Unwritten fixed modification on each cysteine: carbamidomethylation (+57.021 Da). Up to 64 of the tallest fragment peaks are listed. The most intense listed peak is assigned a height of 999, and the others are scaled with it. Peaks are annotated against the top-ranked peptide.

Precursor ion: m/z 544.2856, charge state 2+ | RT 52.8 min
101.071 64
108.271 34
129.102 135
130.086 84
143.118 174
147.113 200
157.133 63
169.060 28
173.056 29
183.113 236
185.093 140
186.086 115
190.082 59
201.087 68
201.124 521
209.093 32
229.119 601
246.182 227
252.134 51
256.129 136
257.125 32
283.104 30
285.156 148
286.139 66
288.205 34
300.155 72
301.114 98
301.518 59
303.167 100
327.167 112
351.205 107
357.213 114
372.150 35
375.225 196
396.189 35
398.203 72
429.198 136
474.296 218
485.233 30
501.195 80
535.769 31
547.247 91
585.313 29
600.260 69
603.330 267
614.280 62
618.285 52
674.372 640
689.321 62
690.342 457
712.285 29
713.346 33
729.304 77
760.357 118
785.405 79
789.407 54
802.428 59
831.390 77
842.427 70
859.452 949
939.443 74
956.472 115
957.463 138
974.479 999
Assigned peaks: 147.113 = y1; 246.182 = y2; 375.225 = y3; 474.296 = y4; 603.330 = y5; 674.372 = y6; 802.428 = y7; 859.452 = y8; 974.479 = y9; 229.119 = b2; 286.139 = b3; 485.233 = b5; 614.280 = b6; 713.346 = b7; 129.102 = y1-H2O; 130.086 = y1-NH3; 357.213 = y3-H2O; 785.405 = y7-NH3; 842.427 = y8-NH3; 956.472 = y9-H2O; 957.463 = y9-NH3; 396.189 = b4-H2O; 201.124 = a2; 535.769 = prec-NH3++; 173.056 = DG internal; 186.086 = GQ internal; 201.087 = AE internal; 257.125 = GQA internal; 300.155 = AEV internal; 301.114 = DGQ internal; 372.150 = DGQA internal; 429.198 = AEVE internal; 101.071 = immonium Q
ID: IDGQAEVEVK [high]
Formula: C46H78N12O18; Monoisotopic mass: 1086.5557 Da; Error: +0.9 ppm; Intensity explained: 69%; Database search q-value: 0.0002; Source protein: Pescadillo homolog (PES1, A0A8V0X2P8); Location: 250-259; Organism: Gallus gallus; Precursor neutral mass: 1086.557 Da

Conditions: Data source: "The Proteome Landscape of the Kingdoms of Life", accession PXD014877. The sample: organism: Gallus gallus; fraction: high-pH fraction 7. Proteolysis was carried out with trypsin. Fragment spectra were generated by HCD and measured on Q Exactive.